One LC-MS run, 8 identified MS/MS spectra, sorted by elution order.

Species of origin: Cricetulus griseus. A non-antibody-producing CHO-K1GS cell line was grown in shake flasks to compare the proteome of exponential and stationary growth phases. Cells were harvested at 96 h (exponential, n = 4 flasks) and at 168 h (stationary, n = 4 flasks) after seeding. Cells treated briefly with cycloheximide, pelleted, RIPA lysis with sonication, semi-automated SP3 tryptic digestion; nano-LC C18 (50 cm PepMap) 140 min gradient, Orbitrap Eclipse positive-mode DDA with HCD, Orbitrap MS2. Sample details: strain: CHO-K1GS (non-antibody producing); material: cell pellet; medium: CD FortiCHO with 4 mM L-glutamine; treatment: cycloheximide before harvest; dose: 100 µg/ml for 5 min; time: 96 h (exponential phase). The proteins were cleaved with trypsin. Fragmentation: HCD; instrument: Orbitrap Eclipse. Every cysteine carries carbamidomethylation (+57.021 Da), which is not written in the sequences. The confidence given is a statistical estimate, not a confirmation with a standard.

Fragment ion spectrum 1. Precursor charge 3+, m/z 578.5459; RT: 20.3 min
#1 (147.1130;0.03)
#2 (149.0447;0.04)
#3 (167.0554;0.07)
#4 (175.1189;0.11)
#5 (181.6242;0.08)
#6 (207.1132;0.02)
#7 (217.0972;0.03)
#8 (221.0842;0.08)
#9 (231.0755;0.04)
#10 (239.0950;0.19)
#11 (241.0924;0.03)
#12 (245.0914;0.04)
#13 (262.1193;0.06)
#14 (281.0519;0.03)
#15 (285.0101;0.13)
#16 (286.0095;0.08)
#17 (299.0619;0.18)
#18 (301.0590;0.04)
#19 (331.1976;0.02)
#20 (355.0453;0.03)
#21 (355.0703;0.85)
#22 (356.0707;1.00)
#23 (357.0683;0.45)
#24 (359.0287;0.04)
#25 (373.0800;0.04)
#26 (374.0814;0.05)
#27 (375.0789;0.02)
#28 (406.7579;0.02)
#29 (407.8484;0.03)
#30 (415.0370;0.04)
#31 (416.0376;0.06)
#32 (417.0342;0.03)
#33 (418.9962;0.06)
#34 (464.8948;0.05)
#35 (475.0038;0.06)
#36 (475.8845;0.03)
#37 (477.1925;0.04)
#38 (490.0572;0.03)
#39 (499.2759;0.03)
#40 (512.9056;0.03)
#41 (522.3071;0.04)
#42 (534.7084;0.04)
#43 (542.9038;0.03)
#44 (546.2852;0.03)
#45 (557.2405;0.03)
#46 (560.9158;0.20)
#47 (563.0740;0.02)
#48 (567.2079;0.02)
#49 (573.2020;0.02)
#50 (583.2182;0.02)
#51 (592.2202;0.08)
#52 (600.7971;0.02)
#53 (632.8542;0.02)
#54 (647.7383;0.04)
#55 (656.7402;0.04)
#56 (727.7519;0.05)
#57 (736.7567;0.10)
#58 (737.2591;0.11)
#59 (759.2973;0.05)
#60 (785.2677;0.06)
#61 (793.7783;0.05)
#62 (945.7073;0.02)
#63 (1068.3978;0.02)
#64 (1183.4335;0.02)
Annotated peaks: 147.1130 [y1 +K] | 557.2405 [y4 +SCY] | 759.2973 [y6 +SD] | 477.1925 [y8 2+ +GH] | 1068.3978 [y9 +N[Deamidated]] | 534.7084 [y9 2+] | 1183.4335 [y10 +D] | 592.2202 [y10 2+] | 656.7402 [y11 2+ +E] | 736.7567 [y12 2+ +C] | 793.7783 [y13 2+ +N] | 262.1193 [b2 +FN] | 583.2182 [y10-H2O 2+] | 647.7383 [y11-H2O 2+] | 727.7519 [y12-H2O 2+] | 245.0914 [b2-NH3] | 737.2591 [y12 2+ M+1]
Candidates, best first:
  FNCEDN[Deamidated]GHSDSCYK, 0.90
Source protein: Cytochrome c oxidase assembly factor 7 (LOC100756398, G3GW05)
Residues: 60-73
Organism: Cricetulus griseus

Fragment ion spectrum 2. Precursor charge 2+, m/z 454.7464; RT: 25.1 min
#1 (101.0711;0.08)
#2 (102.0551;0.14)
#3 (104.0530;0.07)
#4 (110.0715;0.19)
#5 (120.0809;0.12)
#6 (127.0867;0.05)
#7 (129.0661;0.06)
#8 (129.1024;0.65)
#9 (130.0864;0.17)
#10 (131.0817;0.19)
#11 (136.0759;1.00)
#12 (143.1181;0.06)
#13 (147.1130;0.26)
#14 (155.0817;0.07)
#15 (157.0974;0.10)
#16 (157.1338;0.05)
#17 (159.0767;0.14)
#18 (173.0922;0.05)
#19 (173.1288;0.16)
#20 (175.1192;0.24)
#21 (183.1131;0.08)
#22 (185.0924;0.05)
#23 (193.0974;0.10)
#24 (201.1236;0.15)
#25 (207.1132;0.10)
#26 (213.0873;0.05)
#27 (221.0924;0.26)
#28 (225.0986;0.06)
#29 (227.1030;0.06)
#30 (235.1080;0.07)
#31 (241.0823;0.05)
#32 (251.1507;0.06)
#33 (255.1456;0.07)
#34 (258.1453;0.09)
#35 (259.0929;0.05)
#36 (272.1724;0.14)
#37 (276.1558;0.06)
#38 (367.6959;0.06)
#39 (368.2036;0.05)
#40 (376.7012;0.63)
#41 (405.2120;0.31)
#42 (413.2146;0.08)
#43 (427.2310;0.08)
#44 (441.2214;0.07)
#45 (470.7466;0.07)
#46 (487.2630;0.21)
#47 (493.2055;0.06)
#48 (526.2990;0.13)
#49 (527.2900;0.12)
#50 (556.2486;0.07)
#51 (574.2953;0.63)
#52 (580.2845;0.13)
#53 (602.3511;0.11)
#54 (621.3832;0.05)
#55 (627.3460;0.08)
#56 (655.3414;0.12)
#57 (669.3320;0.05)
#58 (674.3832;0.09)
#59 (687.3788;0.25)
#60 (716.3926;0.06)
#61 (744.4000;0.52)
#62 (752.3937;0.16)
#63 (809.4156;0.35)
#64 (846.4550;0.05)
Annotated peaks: 147.1130 [y1 +K] | 276.1558 [y2 +E] | 413.2146 [y3 +H] | 526.2990 [y4 +L] | 655.3414 [y5 +E] | 752.3937 [y6 +P] | 376.7012 [y6 2+] | 809.4156 [y7 +G] | 405.2120 [y7 2+] | 157.0974 [b2 +VG] | 130.0864 [y1-NH3] | 258.1453 [y2-H2O] | 367.6959 [y6-H2O 2+] | 129.1024 [a2] | 102.0551 [E immonium] | 110.0715 [H immonium]
Candidates, best first:
  VGPELHEK, 0.99

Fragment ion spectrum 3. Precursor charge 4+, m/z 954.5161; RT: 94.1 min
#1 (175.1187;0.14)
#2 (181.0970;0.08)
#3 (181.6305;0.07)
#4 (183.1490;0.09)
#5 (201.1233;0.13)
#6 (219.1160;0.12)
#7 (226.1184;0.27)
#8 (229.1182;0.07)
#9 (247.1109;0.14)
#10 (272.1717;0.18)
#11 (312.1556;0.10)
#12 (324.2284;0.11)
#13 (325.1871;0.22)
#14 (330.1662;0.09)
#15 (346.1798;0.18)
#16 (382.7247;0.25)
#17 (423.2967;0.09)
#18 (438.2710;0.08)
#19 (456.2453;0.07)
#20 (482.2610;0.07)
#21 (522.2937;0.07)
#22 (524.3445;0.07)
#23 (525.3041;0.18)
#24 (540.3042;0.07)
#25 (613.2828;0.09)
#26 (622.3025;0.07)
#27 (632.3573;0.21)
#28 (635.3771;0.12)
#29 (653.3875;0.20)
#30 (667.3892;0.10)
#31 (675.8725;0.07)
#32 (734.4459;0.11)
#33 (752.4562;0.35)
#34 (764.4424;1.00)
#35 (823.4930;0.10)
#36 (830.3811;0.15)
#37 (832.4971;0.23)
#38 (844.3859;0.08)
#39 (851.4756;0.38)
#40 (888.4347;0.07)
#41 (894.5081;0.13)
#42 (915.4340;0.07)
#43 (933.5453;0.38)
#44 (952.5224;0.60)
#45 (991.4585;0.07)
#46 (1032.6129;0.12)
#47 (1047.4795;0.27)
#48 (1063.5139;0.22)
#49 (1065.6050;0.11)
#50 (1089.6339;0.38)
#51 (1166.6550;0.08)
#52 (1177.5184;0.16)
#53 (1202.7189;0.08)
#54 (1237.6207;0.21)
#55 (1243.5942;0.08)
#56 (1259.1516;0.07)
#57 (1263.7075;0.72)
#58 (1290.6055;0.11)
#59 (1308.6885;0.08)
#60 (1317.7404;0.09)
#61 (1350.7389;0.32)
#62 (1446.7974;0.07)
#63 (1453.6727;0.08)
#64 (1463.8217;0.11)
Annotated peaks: 175.1187 [y1 +R] | 272.1717 [y2 +P] | 667.3892 [y6] | 764.4424 [y7 +P] | 382.7247 [y7 2+] | 851.4756 [y8 +S] | 952.5224 [y9 +T] | 1065.6050 [y10 +I] | 1166.6550 [y11 +T] | 1263.7075 [y12 +P] | 632.3573 [y12 2+] | 1350.7389 [y13 +S] | 675.8725 [y13 2+] | 1463.8217 [y14 +L] | 894.5081 [y17 2+ +PQV] | 229.1182 [b2 +EV] | 330.1662 [b3 +T] | 540.3042 [b5 +PI] | 653.3875 [b6 +L] | 752.4562 [b7 +V] | 823.4930 [b8 +A] | 1446.7974 [y14-NH3] | 1308.6885 [y26-H2O 2+] | 312.1556 [b3-H2O] | 522.2937 [b5-H2O] | 635.3771 [b6-H2O] | 734.4459 [b7-H2O] | 933.5453 [b9-H2O] | 201.1233 [a2] | 226.1184 [internal PQ] | 324.2284 [internal PIL] | 325.1871 [internal PQV] | 423.2967 [internal PILV] | 438.2710 [internal PQVL] | 525.3041 [internal PQVLS]
Candidates, best first:
  EVTPILVAQTQSSGPQTSTTPQVLSPTITSPPNALPR with an M+1 precursor, 0.98

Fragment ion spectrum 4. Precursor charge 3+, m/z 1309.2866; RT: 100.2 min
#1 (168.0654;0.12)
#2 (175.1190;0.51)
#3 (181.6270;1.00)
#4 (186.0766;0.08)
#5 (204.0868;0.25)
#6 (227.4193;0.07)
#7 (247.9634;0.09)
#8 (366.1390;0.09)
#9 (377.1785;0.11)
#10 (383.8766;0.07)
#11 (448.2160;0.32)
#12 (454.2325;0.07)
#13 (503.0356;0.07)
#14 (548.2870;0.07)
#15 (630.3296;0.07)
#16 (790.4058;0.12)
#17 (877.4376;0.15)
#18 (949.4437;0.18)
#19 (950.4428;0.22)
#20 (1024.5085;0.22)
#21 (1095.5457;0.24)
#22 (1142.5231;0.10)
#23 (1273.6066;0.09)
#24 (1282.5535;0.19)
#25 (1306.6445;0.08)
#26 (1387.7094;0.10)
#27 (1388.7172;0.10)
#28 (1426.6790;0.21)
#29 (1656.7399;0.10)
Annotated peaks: 175.1190 [y1 +R] | 377.1785 [y3 +SD] | 448.2160 [y4 +A] | 790.4058 [y8] | 877.4376 [y9 +S] | 1024.5085 [y10 +F] | 1095.5457 [y11 +A] | 1656.7399 [y16] | 949.4437 [b8] | 1142.5231 [b10-H2O] | 454.2325 [internal PLDQ] | 950.4428 [b8 M+1]
Candidates, best first:
  AFEASEKWPNLIQEPLDQGNCAGSWAFSTAAVASDR with an M+2 precursor, 0.85
Source protein: Tubulointerstitial nephritis antigen-like (Tinagl1, G3H1W4)
Residues: 205-240
Organism: Cricetulus griseus

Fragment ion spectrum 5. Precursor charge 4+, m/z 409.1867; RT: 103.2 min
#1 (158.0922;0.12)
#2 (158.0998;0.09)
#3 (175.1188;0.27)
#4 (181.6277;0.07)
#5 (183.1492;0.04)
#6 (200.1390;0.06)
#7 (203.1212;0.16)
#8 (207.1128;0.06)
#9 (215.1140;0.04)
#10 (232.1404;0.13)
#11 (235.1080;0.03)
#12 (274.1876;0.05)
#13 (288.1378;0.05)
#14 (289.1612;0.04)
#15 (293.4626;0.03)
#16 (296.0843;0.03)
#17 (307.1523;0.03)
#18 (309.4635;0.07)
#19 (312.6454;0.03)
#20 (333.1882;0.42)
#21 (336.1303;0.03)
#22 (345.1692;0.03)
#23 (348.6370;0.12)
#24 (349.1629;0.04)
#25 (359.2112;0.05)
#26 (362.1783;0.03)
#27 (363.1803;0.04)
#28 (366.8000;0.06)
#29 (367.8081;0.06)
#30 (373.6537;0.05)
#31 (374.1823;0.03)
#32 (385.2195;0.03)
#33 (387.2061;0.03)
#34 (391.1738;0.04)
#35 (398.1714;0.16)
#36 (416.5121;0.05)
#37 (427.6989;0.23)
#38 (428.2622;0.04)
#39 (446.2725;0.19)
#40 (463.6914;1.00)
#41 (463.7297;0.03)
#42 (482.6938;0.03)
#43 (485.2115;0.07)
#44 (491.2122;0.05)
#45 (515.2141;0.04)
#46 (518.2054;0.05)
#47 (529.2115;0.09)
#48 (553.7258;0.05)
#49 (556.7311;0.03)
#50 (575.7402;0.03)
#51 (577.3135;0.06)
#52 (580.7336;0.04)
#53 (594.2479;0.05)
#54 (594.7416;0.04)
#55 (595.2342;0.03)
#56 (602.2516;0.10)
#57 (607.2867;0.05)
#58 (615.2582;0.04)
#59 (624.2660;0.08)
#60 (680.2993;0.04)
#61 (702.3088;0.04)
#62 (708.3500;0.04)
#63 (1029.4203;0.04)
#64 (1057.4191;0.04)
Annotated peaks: 175.1188 [y1 +R] | 232.1404 [y2 +G] | 333.1882 [y3 +T] | 446.2725 [y4 +L] | 577.3135 [y5 +M] | 289.1612 [y5 2+] | 708.3500 [y6 +M] | 575.7402 [y10 2+] | 624.2660 [y11 2+ +P] | 702.3088 [y13 2+ +GV] | 288.1378 [b3 +MVG] | 387.2061 [b4 +V] | 1057.4191 [b10] | 158.0922 [y1-NH3] | 215.1140 [y2-NH3] | 428.2622 [y4-H2O] | 615.2582 [y11-H2O 2+] | 203.1212 [a2] | 359.2112 [a4] | 1029.4203 [a10]
Candidates, best first:
  MVGVPAAFDMMLTGR and a calcium ion in place of two protons (+37.947 Da), position not fixed by the fragments, 0.90
Source protein: Trifunctional enzyme subunit alpha, mitochondrial (Hadha, G3GXQ3)
Residues: 191-205
Organism: Cricetulus griseus

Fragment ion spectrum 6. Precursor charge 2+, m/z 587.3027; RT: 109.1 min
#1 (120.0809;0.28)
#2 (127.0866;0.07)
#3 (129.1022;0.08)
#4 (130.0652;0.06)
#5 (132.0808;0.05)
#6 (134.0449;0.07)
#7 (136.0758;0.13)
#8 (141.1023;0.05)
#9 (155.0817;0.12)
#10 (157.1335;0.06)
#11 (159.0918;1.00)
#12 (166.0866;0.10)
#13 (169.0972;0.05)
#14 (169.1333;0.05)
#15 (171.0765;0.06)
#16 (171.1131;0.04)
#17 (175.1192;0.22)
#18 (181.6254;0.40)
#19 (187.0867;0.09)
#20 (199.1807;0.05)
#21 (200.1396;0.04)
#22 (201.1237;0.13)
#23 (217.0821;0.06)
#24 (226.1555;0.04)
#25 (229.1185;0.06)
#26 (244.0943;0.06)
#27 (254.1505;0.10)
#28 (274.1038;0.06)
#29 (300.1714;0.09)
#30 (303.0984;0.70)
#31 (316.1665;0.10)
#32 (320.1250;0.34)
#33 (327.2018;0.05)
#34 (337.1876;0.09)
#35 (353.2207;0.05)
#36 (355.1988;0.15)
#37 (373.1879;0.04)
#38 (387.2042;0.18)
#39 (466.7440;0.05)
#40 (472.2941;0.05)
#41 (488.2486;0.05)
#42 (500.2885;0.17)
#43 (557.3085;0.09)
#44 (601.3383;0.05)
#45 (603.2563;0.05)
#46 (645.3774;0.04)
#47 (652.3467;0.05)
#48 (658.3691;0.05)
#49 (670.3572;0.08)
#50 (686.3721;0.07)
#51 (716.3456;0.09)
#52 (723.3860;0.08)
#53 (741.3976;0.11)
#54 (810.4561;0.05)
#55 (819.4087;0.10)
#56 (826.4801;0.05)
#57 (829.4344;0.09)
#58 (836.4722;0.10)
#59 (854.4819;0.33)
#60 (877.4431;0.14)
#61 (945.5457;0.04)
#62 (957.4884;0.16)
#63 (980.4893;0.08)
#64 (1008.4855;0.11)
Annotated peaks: 134.0449 [y1 +D] | 320.1250 [y2 +W] | 819.4087 [y7] | 155.0817 [b2 +GP] | 254.1505 [b3 +V] | 355.1988 [b4 +T] | 670.3572 [b7 +PAF] | 741.3976 [b8 +A] | 854.4819 [b9 +L] | 337.1876 [b4-H2O] | 652.3467 [b7-H2O] | 723.3860 [b8-H2O] | 836.4722 [b9-H2O] | 127.0866 [a2] | 226.1555 [a3] | 327.2018 [a4] | 826.4801 [a9] | 141.1023 [internal PA-CO] | 169.0972 [internal PA] | 201.1237 [internal VT] | 300.1714 [internal LW] | 316.1665 [internal PAF] | 387.2042 [internal PAFA] | 500.2885 [internal PAFAL] | 686.3721 [internal PAFALW] | 120.0809 [F immonium] | 159.0918 [W immonium]
Candidates, best first:
  GPVTPAFALWD, 0.99
Source protein: SPRY domain-containing protein 4 (Spryd4, G3HRN5)
Residues: 182-192
Organism: Cricetulus griseus

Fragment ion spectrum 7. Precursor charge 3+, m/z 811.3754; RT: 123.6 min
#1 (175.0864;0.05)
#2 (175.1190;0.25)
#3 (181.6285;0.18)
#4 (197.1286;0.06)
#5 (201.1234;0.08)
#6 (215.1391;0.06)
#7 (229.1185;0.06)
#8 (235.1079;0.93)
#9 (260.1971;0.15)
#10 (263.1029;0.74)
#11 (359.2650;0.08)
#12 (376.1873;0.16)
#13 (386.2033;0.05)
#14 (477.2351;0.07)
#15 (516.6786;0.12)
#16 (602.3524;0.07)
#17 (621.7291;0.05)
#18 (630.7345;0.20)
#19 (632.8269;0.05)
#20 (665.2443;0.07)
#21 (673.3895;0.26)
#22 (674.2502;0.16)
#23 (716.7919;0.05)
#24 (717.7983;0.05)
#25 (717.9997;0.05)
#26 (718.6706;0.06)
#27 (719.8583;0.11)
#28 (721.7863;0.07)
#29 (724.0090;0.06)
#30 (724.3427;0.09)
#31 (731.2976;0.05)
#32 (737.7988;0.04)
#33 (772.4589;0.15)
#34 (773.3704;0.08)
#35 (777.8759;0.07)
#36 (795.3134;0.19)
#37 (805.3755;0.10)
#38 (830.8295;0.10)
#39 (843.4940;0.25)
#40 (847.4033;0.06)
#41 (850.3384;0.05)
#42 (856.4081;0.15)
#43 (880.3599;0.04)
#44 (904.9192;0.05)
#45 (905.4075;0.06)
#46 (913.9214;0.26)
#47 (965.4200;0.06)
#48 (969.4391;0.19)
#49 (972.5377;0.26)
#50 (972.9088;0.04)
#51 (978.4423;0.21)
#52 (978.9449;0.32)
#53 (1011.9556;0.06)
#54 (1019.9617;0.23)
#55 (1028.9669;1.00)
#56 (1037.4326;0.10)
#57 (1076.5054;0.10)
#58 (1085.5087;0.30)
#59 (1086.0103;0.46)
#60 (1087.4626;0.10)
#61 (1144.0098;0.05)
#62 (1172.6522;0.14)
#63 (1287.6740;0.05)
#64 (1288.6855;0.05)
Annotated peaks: 260.1971 [y2 +LK] | 359.2650 [y3 +V] | 602.3524 [y5 +NE] | 673.3895 [y6 +A] | 772.4589 [y7 +V] | 843.4940 [y8 +A] | 972.5377 [y9 +E] | 1172.6522 [y11 +SI] | 1287.6740 [y12 +D] | 856.4081 [y16 2+] | 913.9214 [y17 2+ +D] | 978.4423 [y18 2+ +E] | 1028.9669 [y19 2+ +T] | 1085.5087 [y20 2+ +L] | 724.0090 [y20 3+] | 263.1029 [b2 +DF] | 376.1873 [b3 +L] | 477.2351 [b4 +T] | 847.4033 [y16-H2O 2+] | 904.9192 [y17-H2O 2+] | 905.4075 [y17-NH3 2+] | 969.4391 [y18-H2O 2+] | 1019.9617 [y19-H2O 2+] | 1076.5054 [y20-H2O 2+] | 235.1079 [a2] | 805.3755 [precursor-H2O 3+] | 197.1286 [internal LT-H2O] | 201.1234 [internal SI] | 215.1391 [internal LT] | 229.1185 [internal LD] | 724.3427 [y20 3+ M+1] | 978.9449 [y18 2+ M+1] | 1086.0103 [y20 2+ M+1] | 1288.6855 [y12 M+1]
Candidates, best first:
  DFLTEDSADLDSIEAVANEVLK + a calcium ion in place of two protons (+37.947 Da) (site open), 0.90

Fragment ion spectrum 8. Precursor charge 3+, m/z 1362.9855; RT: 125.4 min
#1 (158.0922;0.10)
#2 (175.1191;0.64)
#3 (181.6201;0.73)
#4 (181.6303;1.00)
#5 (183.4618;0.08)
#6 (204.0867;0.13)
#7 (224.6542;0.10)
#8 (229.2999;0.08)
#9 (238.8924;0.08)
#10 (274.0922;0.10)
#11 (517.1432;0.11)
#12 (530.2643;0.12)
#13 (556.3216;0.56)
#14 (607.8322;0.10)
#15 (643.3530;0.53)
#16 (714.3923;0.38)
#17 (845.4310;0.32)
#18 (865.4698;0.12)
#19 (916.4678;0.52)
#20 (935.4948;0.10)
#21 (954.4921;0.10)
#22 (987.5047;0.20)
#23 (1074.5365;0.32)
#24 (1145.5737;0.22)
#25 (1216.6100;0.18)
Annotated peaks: 175.1191 [y1 +R] | 556.3216 [y6] | 643.3530 [y7 +S] | 714.3923 [y8 +A] | 845.4310 [y9 +M] | 916.4678 [y10 +A] | 987.5047 [y11 +A] | 1074.5365 [y12 +S] | 1145.5737 [y13 +A] | 1216.6100 [y14 +A] | 530.2643 [b4] | 158.0922 [y1-NH3]
Candidates, best first:
  EWLTPAALQSSVSQELQDELEEAEDAAASAAMASPAAAAR with an M+1 precursor, 0.90